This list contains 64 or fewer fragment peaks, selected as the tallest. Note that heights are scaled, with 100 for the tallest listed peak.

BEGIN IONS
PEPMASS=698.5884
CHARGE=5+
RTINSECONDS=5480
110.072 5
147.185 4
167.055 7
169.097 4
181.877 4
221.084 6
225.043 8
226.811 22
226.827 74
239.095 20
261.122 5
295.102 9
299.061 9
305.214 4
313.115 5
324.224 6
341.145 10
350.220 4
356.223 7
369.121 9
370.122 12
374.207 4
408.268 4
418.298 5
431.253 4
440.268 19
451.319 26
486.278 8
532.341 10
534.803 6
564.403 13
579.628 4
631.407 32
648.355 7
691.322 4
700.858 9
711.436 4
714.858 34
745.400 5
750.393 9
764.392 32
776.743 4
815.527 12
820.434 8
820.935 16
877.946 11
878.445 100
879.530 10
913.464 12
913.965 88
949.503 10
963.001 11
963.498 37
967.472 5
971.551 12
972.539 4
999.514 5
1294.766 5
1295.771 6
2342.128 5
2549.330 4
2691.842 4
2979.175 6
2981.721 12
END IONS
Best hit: [+304.2071]-LNVPENPIIPYIEGDGIGVDVTPAM[+15.9949]LK[+304.2071] (confidence 0.90)
Precursor mass error: -2.2 ppm
Share of listed intensity explained: 20%
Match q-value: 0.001
Measured neutral mass: 3487.906 Da
Fragment annotation:
* 451.319 = y1
* 564.403 = y2
* 711.436 = y3
* 356.223 = y3^2
* 879.530 = y5
* 440.268 = y5^2
* 418.298 = b1
* 532.341 = b2
* 631.407 = b3
* 971.551 = b6
* 1294.766 = b9
* 324.224 = y3-CH4SO^2
* 815.527 = y5-CH4SO
* 408.268 = y5-CH4SO^2
* 305.214 = tag ion
* 1295.771 = b9 isotope

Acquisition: Digested with trypsin. Which instrument? Orbitrap Fusion Lumos.